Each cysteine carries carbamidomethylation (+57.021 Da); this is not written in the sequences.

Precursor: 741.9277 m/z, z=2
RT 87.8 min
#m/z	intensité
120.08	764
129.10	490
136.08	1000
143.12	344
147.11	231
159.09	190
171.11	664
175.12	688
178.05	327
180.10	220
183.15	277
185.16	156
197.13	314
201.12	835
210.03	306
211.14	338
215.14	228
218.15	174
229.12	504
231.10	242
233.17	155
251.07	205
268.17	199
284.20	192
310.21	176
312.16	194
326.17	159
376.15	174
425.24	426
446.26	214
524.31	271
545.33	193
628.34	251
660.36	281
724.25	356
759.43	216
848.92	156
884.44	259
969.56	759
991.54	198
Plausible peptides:
- VALTEPLVDVVEAK, very high
Formula: C67H115N15O22
Precursor mass error: +4.5 ppm
Observed mass: 1481.841 Da
Order not fixed by the main ion series: V1-A2, T4-E5, P6-L7, V11-E12
Assigned peaks: 201.12 (y2-NH3), 969.56 (y9), 171.11 (b2), 129.10 (y1-H2O), 425.24 (PLVD internal), 143.12 (a2), 660.36 (y6), 524.31 (PLVDV internal), 147.11 (y1), 759.43 (y7), 446.26 (y4), 545.33 (y5), 284.20 (b3), 310.21 (PLV internal), 218.15 (y2)

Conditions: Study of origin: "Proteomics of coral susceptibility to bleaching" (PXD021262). Sample conditions: organism: Montipora capitata; material: coral tissue and skeletal matrix. Peptides were generated by digestion with trypsin. Acquisition: HCD on Q Exactive.